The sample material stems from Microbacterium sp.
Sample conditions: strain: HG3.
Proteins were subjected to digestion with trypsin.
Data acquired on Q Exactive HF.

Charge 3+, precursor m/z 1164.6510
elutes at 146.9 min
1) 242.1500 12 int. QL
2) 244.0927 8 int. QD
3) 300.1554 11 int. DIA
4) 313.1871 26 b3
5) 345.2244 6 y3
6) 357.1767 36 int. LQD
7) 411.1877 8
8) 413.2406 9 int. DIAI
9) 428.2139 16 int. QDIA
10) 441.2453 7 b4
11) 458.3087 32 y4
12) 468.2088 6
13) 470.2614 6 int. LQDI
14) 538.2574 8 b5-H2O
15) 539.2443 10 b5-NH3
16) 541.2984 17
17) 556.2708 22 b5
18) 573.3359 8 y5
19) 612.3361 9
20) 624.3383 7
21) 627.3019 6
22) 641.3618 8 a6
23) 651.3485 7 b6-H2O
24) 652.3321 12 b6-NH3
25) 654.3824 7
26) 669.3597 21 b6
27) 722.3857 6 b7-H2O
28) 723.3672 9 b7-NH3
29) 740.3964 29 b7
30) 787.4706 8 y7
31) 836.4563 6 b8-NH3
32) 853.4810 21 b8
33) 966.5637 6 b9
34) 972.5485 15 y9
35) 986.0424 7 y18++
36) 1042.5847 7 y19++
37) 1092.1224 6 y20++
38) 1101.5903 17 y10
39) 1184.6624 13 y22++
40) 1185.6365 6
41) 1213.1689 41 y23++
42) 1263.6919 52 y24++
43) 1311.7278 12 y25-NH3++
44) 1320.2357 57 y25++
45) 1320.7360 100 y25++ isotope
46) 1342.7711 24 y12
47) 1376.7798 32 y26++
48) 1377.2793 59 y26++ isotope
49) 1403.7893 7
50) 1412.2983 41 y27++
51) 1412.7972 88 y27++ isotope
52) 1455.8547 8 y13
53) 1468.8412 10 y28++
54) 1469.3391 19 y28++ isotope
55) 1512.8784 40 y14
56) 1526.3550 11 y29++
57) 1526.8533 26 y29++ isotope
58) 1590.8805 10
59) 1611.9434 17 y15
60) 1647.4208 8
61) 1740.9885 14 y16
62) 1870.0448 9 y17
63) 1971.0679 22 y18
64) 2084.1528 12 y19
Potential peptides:
* AQLQDIAILTGGQVITEEVGLKLENATLDLLGR (confident, 99%)
Share of listed intensity explained: 92%
Bond coverage: 24 of 32